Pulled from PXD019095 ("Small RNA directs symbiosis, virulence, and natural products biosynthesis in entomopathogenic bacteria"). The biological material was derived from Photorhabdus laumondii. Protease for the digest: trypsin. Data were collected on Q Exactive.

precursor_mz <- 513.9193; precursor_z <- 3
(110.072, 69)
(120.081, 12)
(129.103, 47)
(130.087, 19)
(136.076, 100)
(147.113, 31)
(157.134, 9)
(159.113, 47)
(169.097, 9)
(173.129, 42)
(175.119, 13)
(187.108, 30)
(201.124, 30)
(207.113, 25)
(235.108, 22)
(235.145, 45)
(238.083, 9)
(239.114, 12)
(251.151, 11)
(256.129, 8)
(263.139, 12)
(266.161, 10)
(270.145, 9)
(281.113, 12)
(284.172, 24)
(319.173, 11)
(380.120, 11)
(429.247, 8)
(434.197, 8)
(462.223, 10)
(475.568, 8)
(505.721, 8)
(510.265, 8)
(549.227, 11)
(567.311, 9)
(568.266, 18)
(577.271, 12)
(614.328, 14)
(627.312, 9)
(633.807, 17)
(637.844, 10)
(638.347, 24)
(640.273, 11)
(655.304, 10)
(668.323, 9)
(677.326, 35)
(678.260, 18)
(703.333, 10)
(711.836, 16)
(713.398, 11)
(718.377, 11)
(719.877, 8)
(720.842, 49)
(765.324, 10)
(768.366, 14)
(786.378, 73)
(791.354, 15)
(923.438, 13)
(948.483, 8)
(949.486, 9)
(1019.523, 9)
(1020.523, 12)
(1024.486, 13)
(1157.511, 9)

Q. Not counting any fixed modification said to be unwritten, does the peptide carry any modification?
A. No, there is none to report.

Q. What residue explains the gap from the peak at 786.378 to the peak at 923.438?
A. The gap equals 137.060 and corresponds to histidine (H), which has a residue mass of 137.059.

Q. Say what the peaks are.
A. {"786.378": "y(6)", "110.072": "H immonium", "720.842": "y(12) 2+", "159.113": "a(2)", "129.103": "y(1)-H2O", "173.129": "internal-SL-CO", "677.326": "y(11) 2+", "147.113": "y(1)", "187.108": "b(2)", "201.124": "internal-SL", "207.113": "y(3) 2+", "284.172": "y(2)", "130.087": "y(1)-NH3", "568.266": "y(9)-H2O 2+", "633.807": "y(10) 2+", "711.836": "y(12)-H2O 2+", "768.366": "y(6)-H2O", "1024.486": "y(8)", "923.438": "y(7)", "577.271": "y(9) 2+", "120.081": "F immonium", "239.114": "internal-TH", "640.273": "internal-PFEEH", "462.223": "y(7) 2+", "266.161": "y(2)-H2O", "169.097": "b(2)-H2O", "668.323": "y(11)-H2O 2+", "256.129": "b(3)-H2O"}

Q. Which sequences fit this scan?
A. VSSLETHPFEEHK
Certainty: near certain

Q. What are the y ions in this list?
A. y1, y2, y3, y6, y7, y8, y9, y10, y11 and y12.

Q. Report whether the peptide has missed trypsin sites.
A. It has none.

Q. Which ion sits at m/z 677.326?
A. m/z 677.326 is identified as y(11) 2+, representing the last 11 residues (SLETHPFEEHK), charge 2+.